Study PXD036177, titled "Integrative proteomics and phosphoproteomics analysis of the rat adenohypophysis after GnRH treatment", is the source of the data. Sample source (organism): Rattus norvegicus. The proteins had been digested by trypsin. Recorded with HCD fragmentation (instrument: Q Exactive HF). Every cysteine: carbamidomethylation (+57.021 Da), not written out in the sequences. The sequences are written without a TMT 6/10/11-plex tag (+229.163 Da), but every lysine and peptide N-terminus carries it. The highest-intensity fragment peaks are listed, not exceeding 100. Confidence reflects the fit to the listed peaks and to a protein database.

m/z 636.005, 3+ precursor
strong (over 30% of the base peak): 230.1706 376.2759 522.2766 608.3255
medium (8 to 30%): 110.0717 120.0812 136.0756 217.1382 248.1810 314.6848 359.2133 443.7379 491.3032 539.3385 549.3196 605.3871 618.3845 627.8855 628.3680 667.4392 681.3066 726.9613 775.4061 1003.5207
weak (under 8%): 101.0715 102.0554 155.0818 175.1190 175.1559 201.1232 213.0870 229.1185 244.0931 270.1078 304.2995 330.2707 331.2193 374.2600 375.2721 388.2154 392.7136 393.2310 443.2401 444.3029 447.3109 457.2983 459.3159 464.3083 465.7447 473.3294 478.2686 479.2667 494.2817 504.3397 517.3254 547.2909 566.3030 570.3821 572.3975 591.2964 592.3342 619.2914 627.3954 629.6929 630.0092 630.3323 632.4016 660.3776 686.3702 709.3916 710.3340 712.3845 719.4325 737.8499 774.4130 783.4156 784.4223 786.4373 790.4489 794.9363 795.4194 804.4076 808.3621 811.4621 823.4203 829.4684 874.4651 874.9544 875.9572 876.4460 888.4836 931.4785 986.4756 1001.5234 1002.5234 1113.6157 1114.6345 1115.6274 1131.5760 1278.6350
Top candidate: TSELN(deam)LDQFHDK [secure, 99%]
Modified residues: deamidation on N5; Monoisotopic mass: 1904.9886 Da; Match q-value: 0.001; Measured neutral mass: 1904.993 Da
Labelled peaks: 101.0715: Q immonium, 102.0554: E immonium, 110.0717: H immonium, 120.0812: F immonium, 201.1232: int LN(deam)-28, 229.1185: int LN(deam), 230.1706: tag ion, 244.0931: int DQ, 314.6848: y3^2+, 331.2193: b1, 376.2759: y1, 388.2154: y4^2+, 443.2401: y5-18^2+, 443.7379: y5-17^2+, 491.3032: y2, 547.2909: b3, 566.3030: y7^2+, 628.3680: y3, 630.0092: prec-18^3+, 630.3323: prec-17^3+, 660.3776: b4, 775.4061: b5, 888.4836: b6, 986.4756: b7-17, 1003.5207: b7, 1131.5760: b8, 1278.6350: b9